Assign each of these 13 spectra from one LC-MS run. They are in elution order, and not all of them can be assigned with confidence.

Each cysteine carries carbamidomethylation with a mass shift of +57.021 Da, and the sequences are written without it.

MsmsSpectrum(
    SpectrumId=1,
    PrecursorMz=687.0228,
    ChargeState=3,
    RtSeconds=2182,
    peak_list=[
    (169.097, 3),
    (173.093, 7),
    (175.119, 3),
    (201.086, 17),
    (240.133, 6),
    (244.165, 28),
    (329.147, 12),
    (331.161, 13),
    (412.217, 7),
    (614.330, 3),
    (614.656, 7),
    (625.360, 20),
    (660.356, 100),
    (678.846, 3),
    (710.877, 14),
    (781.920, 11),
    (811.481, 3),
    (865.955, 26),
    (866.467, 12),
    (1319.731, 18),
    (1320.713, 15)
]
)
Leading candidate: AEQPAAATPPADQPAKDKPR
Chance of being right: 0.90
Next best: -
Modifications: none
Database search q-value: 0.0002
Order not shown by the fragments: A1-E2, P4-A5, P9-Q13, P14-P19
Matched peaks: int(PA) = 169.097 | a2 = 173.093 | y1 = 175.119 | b2 = 201.086 | int(PAA) = 240.133 | b3 = 329.147 | int(PAKD) = 412.217 | y12^2 = 660.356 | y13^2 = 710.877 | y15^2 = 781.920 | y7 = 811.481 | y17^2 = 865.955 | y12 = 1319.731

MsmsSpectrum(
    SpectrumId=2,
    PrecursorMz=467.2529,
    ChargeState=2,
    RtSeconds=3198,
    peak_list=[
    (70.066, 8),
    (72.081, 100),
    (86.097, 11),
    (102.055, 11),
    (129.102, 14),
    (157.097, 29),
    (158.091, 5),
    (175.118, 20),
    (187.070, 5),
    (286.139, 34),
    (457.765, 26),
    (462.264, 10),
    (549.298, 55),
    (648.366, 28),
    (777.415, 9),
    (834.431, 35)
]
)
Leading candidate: VGEVSSLSR
Chance of being right: 0.99
Next best: -
Modifications: none
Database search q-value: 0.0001
Order not shown by the fragments: S6-S8
Matched peaks: imm(V) = 72.081 | imm(L/I) = 86.097 | imm(E) = 102.055 | a2 = 129.102 | b2 = 157.097 | y1-NH3 = 158.091 | y1 = 175.118 | int(GE) = 187.070 | b3 = 286.139 | y4 = 462.264 | y5 = 549.298 | y6 = 648.366 | y7 = 777.415 | y8 = 834.431

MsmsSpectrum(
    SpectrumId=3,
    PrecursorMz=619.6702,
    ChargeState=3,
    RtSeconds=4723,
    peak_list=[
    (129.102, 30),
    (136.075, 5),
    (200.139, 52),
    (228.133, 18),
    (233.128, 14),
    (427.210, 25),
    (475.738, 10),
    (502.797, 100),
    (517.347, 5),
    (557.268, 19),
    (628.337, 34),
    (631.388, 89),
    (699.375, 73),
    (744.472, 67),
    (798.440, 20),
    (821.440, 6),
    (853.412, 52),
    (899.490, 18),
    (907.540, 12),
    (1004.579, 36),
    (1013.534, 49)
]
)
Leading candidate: SKGHSLQDPYLNTLRK
Chance of being right: 0.90
Next best: -
Modifications: none
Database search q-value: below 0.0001
Order not shown by the fragments: S1-K2, G3-D8, T13-K16
Matched peaks: y1-H2O = 129.102 | imm(Y) = 136.075 | y3-NH3^2 = 200.139 | int(LN) = 228.133 | b8^2 = 427.210 | b9^2 = 475.738 | y8^2 = 502.797 | y4 = 517.347 | b10^2 = 557.268 | y5 = 631.388 | y6 = 744.472 | y14^2 = 821.440 | b8 = 853.412 | y7 = 907.540 | y8 = 1004.579

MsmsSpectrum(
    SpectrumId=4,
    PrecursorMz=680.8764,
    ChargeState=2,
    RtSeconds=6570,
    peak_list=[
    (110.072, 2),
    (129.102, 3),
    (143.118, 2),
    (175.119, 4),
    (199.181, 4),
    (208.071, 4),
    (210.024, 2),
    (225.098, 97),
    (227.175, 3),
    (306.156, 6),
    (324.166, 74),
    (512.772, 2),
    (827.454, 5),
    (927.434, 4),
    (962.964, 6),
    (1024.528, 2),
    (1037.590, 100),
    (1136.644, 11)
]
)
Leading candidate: SHVPIFALSPHR
Chance of being right: 0.90
Next best: -
Modifications: none
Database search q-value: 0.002
Order not shown by the fragments: S1-H2, P4-I5, F6-H11
Matched peaks: imm(H) = 110.072 | y1 = 175.119 | b2 = 225.098 | b3-H2O = 306.156 | b3 = 324.166 | y7 = 827.454 | y9 = 1037.590

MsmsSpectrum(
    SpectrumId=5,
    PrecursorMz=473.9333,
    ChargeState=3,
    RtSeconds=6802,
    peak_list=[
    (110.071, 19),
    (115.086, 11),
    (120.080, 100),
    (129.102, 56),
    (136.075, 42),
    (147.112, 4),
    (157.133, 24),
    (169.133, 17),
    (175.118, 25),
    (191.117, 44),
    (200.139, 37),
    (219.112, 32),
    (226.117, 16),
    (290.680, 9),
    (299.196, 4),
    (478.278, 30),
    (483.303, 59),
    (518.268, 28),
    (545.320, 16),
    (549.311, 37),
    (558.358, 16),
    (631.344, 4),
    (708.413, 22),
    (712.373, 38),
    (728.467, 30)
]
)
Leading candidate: LRVNPQYAGFVR
Chance of being right: 0.99
Next best: -
Modifications: none
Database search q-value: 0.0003
Order not shown by the fragments: L1-N4, G9-V11
Matched peaks: imm(F) = 120.080 | imm(Y) = 136.075 | y1 = 175.118 | int(PQ) = 226.117 | b5^2 = 290.680 | y4 = 478.278 | b4 = 483.303 | y5 = 549.311 | b6 = 708.413 | y6 = 712.373

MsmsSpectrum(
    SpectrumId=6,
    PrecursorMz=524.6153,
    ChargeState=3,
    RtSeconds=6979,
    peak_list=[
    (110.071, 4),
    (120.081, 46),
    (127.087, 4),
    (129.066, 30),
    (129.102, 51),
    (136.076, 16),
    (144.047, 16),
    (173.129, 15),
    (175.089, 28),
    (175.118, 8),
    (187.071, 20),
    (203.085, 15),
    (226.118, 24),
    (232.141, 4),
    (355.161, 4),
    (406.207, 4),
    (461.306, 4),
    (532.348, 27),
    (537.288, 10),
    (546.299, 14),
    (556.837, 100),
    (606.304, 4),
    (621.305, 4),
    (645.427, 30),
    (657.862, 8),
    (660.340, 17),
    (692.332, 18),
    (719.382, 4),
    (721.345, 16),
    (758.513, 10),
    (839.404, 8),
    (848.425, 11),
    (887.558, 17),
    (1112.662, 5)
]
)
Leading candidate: AGESDPQEIIASVKK
Chance of being right: 0.99
Next best: -
Modifications: none
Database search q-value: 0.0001
Order not shown by the fragments: A1-G2, S4-D5, P6-Q7, S12-K15
Matched peaks: b2 = 129.066 | y1-H2O = 129.102 | int(PQE) = 355.161 | y4 = 461.306 | y5 = 532.348 | y10^2 = 556.837 | y6 = 645.427 | y12^2 = 657.862 | y7 = 758.513 | y8 = 887.558 | y10 = 1112.662

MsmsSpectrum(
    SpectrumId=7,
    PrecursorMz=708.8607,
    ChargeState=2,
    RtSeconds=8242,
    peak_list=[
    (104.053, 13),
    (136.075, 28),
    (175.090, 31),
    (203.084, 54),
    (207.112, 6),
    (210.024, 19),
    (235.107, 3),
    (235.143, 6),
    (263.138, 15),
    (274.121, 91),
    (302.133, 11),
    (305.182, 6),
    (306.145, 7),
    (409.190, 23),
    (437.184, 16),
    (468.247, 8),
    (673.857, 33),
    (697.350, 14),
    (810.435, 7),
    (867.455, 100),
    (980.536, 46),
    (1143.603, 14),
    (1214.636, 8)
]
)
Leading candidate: MAAYIGLTQYSAK
Chance of being right: 0.99
Next best: -
Modifications: none
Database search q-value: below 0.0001
Order not shown by the fragments: M1-A2, T8-Q9, S11-K13
Matched peaks: imm(M) = 104.053 | imm(Y) = 136.075 | a2 = 175.090 | b2 = 203.084 | int(AY-CO) = 207.112 | int(AY) = 235.107 | b3 = 274.121 | y3 = 305.182 | int(AAY) = 306.145 | a4 = 409.190 | b4 = 437.184 | y4 = 468.247 | y6 = 697.350 | y7 = 810.435 | y8 = 867.455 | y9 = 980.536 | y10 = 1143.603 | y11 = 1214.636

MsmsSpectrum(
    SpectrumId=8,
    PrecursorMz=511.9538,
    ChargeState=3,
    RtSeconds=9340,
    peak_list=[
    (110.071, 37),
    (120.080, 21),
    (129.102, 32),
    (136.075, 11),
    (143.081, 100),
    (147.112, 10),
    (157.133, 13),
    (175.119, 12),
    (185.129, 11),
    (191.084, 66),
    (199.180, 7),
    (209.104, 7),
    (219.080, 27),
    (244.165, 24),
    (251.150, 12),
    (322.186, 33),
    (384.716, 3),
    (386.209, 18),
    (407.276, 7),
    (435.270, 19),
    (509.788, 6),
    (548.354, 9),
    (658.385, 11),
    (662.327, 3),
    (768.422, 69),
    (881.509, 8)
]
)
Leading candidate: SMILAHLPEINAPK
Chance of being right: 0.90
Next best: -
Modifications: none
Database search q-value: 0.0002
Order not shown by the fragments: S1-M2, I3-A5, P8-A12
Matched peaks: imm(H) = 110.071 | y1-H2O = 129.102 | y1 = 147.112 | int(LA-CO) = 157.133 | int(LA) = 185.129 | a2 = 191.084 | int(AH) = 209.104 | b2 = 219.080 | y2 = 244.165 | int(HL) = 251.150 | int(LAH) = 322.186 | y7^2 = 384.716 | int(ILAH) = 435.270 | y9^2 = 509.788 | y12^2 = 658.385 | y7 = 768.422 | y8 = 881.509

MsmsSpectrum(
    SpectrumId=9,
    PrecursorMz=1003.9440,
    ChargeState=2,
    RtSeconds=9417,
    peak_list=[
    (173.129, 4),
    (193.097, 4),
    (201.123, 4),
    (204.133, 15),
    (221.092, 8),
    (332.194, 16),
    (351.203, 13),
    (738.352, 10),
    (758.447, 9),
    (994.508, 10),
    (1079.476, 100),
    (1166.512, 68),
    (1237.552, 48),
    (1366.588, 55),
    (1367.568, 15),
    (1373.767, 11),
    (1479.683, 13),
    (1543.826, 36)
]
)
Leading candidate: GYYGSIEASPEDNCLFGK
Chance of being right: 0.99
Next best: -
Modifications: only the fixed ones
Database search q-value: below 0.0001
Order not shown by the fragments: G1-Y2, Y3-S5, P10-D12, N13-L15, G17-K18
Matched peaks: int(SI-CO) = 173.129 | a2 = 193.097 | int(SI) = 201.123 | y2 = 204.133 | b2 = 221.092 | y3 = 351.203 | y6 = 738.352 | y9 = 1079.476 | y10 = 1166.512 | y11 = 1237.552 | y12 = 1366.588 | y13 = 1479.683

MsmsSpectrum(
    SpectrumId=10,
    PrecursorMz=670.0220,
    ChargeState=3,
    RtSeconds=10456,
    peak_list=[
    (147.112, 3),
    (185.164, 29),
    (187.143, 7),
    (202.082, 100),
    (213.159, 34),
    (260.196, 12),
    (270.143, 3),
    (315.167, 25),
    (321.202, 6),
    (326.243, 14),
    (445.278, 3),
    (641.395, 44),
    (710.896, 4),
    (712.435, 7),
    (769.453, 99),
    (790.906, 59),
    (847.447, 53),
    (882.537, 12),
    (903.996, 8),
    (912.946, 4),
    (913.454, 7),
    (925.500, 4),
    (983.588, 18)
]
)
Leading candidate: SNIICAGDRAETLSFIIK
Chance of being right: 0.90
Next best: -
Modifications: only the fixed ones
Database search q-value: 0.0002
Order not shown by the fragments: S1-N2, A6-F15
Matched peaks: y1 = 147.112 | y3^2 = 187.143 | b2 = 202.082 | y2 = 260.196 | b3 = 315.167 | y13^2 = 710.896 | y14^2 = 790.906 | y15^2 = 847.447 | y16^2 = 903.996
Another precursor seems to contribute: VLLVANGEEVTIGAPVVAGAK, 3+, precursor 669.72. Ions: b2 = 213.159 | b3 = 326.243 | y5 = 445.278 | y7 = 641.395 | y8 = 712.435 | y9 = 769.453 | y10 = 882.537 | b9 = 925.500 | y11 = 983.588

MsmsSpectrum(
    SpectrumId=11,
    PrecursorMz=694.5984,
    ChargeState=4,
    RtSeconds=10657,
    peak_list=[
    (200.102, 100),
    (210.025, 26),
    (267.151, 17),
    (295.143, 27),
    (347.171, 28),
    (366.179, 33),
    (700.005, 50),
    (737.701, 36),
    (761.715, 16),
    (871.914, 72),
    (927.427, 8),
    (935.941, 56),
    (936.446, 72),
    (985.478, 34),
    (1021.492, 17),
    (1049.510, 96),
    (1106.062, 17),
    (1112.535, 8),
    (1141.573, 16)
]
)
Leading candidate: AQFFALGAVQSEEHDEEGRSLLSVR
Chance of being right: 0.90
Next best: -
Modifications: none
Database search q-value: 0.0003
Order not shown by the fragments: A1-Q2, G7-A8, S11-R25
Matched peaks: b2 = 200.102 | int(FF-CO) = 267.151 | int(FF) = 295.143 | b3 = 347.171 | int(FFA) = 366.179 | y19^3 = 700.005 | y20^3 = 737.701 | y15^2 = 871.914 | y16-NH3^2 = 927.427 | y16^2 = 935.941 | y16^2 isotope = 936.446 | y17^2 = 985.478 | y19^2 = 1049.510 | y20^2 = 1106.062 | y21^2 = 1141.573

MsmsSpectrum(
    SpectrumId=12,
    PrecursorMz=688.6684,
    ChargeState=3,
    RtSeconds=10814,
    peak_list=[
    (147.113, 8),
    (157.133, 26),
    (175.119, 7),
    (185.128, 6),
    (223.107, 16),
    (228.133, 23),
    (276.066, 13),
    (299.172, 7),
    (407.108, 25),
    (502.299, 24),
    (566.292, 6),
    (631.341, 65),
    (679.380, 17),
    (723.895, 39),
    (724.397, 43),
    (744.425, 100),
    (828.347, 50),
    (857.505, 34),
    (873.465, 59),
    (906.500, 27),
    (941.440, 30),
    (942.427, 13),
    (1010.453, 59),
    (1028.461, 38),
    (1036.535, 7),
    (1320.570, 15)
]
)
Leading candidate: ALEDHFDISYELENQIK
Chance of being right: 0.99
Next best: -
Modifications: none
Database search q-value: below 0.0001
Order not shown by the fragments: A1-L2, E3-D7, N14-I16
Matched peaks: y1 = 147.113 | a2 = 157.133 | b2 = 185.128 | y4 = 502.299 | y5 = 631.341 | y6 = 744.425 | b7 = 828.347 | y7 = 873.465 | b8 = 941.440 | b9-H2O = 1010.453 | b9 = 1028.461 | y8 = 1036.535 | b11 = 1320.570

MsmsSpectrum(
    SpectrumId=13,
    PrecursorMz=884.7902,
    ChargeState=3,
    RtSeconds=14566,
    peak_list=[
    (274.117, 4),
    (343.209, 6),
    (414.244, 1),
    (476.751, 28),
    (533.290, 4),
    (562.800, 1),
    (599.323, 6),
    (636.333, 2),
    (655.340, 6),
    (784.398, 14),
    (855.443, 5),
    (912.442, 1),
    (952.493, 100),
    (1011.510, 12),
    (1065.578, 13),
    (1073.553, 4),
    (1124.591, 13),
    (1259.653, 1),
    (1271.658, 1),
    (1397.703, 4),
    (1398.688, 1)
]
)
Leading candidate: AGIDAAGVEQVLFGCVLPAGQGQAPAR
Chance of being right: 0.75
Next best: AGLDAAGVEQVLFGCVLPAGQGQAPAR (0.10)
Leucine and isoleucine cannot be told apart here.
Matched peaks, assuming the first: y3 = 343.209 | y4 = 414.244 | y10^2 = 476.751 | y11^2 = 533.290 | y6 = 599.323 | b8 = 655.340 | y9 = 855.443 | b10 = 912.442 | y10 = 952.493 | b11 = 1011.510 | y11 = 1065.578 | b12 = 1124.591 | b13 = 1271.658

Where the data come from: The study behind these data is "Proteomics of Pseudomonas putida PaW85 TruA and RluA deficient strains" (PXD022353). Sample from Pseudomonas putida KT2440. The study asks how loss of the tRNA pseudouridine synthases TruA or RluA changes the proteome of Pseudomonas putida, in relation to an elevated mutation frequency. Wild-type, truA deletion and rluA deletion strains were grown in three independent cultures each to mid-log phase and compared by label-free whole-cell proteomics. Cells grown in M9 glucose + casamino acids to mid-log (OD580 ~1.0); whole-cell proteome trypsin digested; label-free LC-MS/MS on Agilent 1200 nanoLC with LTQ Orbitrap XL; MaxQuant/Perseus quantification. Sample details: strain: PaW85 (KT2440 isogenic); material: whole cells; genotype: rluA deletion; medium: M9 glucose + casamino acids; time: mid-log phase. Proteins were subjected to digestion with trypsin. Mass spectrometer used: LTQ Orbitrap XL.